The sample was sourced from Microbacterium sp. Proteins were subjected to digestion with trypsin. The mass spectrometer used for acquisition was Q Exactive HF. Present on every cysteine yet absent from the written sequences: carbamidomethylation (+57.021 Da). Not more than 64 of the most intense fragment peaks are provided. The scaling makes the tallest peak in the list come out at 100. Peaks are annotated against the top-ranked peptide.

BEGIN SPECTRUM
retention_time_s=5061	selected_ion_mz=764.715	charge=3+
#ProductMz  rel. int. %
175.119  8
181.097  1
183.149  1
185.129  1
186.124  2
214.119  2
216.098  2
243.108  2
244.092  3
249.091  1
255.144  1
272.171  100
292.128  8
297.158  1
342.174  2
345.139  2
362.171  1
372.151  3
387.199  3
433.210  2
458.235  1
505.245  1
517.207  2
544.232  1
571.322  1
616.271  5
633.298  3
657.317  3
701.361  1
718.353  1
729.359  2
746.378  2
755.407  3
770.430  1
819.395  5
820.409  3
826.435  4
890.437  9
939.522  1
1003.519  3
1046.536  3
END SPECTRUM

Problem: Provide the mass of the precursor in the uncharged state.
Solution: 2291.123 Da. Working: subtract the proton mass 1.00728 from the m/z, then multiply by 3.

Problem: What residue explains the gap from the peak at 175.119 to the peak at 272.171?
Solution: gap=97.052; residue=proline (P); residue mass=97.053

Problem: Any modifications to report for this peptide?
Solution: Yes, the peptide bears oxidation on M16.

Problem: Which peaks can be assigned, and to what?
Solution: 175.119: y1; 185.129: LA internal; 186.124: NV-CO internal; 214.119: NV internal; 216.098: TN internal; 243.108: QN internal; 244.092: NE internal; 249.091: TM(+15.99) internal; 255.144: y2-NH3; 272.171: y2; 292.128: b3; 342.174: QNV internal; 345.139: TNE internal; 362.171: TM(+15.99)I internal; 372.151: NEQ internal; 387.199: y3; 433.210: IATM(+15.99) internal; 458.235: y4; 517.207: b5-NH3; 571.322: y5; 616.271: b6-NH3; 633.298: b6; 718.353: y6; 729.359: b7-NH3; 746.378: b7; 755.407: y7-CH4SO; 819.395: y7; 826.435: y8-CH4SO; 890.437: y8; 939.522: y9-CH4SO; 1003.519: y9

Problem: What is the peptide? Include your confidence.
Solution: GAYQNVLATNEQIATM(+15.99)IADPR
Confidence in the match: 99%

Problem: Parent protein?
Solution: Succinate-semialdehyde dehydrogenase (MLI01_04300, A0A4Y4B152, Microbacterium maritypicum), residues 181 to 201 (not unique: other genes encoding it, 3).

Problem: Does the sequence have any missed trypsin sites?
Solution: Zero.